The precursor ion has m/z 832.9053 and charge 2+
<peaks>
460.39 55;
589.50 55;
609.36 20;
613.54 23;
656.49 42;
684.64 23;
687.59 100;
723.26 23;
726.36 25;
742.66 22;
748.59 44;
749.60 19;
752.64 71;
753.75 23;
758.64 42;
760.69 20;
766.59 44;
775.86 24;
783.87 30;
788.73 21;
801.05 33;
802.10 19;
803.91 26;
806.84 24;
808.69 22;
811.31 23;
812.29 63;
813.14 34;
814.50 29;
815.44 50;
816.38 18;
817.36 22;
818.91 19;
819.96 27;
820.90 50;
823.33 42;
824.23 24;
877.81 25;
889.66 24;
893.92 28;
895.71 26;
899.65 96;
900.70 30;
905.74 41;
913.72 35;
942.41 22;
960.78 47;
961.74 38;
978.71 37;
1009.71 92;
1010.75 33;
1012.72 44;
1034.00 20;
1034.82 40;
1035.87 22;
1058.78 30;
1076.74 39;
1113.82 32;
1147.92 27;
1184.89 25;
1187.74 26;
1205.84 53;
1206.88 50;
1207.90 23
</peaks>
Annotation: 460.39 = y4, 589.50 = y5, 752.64 = y6, 899.65 = y7, 1012.72 = y8, 1113.82 = y9, 1184.89 = y10, 723.26 = y12(2+), 766.59 = b7, 913.72 = b8, 1076.74 = b9, 1205.84 = b10, 748.59 = b7-H2O, 895.71 = b8-H2O, 1187.74 = b10-H2O, 749.60 = b7-H2O isotope, 753.75 = y6 isotope, 900.70 = y7 isotope, 1206.88 = b10 isotope
Putative peptide: GYLM[+15.9949]ATLFYEPSTR, secure
Modified residues: oxidation on M4
Chemical formula: C76H113N17O23S
Calculated mass: 1663.7916 Da
Explained intensity: 35%
Bond coverage: 8 of 13
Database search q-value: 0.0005

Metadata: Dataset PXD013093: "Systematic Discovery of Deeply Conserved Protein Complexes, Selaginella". The sample was sourced from Selaginella moellendorffii. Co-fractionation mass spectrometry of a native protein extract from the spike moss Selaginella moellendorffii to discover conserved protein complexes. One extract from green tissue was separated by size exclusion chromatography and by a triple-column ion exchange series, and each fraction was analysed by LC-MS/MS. Experimental condition: run type: fraction series; material: green tissue; extract: native protein extract, size exclusion chromatography; fraction: SEC fraction 23. Protease for the digest: trypsin. The measurements were made on Orbitrap Fusion Lumos. Fragment masses are of low resolution, good to about 0.5 m/z.